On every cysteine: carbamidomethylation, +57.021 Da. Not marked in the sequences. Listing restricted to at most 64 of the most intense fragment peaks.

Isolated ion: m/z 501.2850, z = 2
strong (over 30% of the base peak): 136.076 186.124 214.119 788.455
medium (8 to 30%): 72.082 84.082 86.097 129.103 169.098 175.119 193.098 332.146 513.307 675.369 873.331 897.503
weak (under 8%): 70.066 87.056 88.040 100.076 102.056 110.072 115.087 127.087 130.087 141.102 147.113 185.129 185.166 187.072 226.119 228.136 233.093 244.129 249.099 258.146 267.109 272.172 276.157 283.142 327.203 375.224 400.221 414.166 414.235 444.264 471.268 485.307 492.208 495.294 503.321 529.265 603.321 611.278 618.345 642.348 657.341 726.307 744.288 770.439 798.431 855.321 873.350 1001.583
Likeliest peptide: NVLGDKVEK - 0.99
Formula: C43H76N12O15 | Intensity explained: 62% | Protein: Histidine kinase/HSP90-like ATPase domain-containing protein (SMACR_04445, A0A8S8ZWW4) | Position in protein: 555-563 | Residues the ladder does not order: none
Fragment matches:
72.082,imm(V)
84.082,imm(K-NH3)
86.097,imm(L/I)
87.056,a1
88.040,imm(D)
102.056,imm(E)
129.103,y1-H2O
130.087,y1-NH3
147.113,y1
186.124,a2
214.119,b2
244.129,internal-DK
258.146,y2-H2O
276.157,y2
327.203,b3
375.224,y3
400.221,internal-GDKV
414.235,internal-LGDK
444.264,y8²⁺
485.307,y4-H2O
503.321,y4
618.345,y5
675.369,y6
770.439,y7-H2O
788.455,y7

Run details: This one is from Sordaria macrospora. The study establishes TurboID-based proximity labeling (BioID) in the filamentous fungus Sordaria macrospora, using the STRIPAK complex interactor SCI1 as bait. Four biological replicates of a deletion strain complemented with SCI1-TurboID and four of a control strain expressing free TurboID were biotin-boosted, and biotinylated proteins were affinity-enriched and quantified label-free. Recorded for this sample: material: mycelium; medium: Sordaria Westergaard's medium with 50 nM biotin and 40 mg/L arginine; time: 4 days growth; treatment: biotin boost 10 µM, 30 min; extract: biotin affinity purification (Strep-Tactin). Proteolytic enzyme: trypsin. Run on Q Exactive HF. Processing: isotope clusters collapsed and converted to charge 1; other peaks left as measured.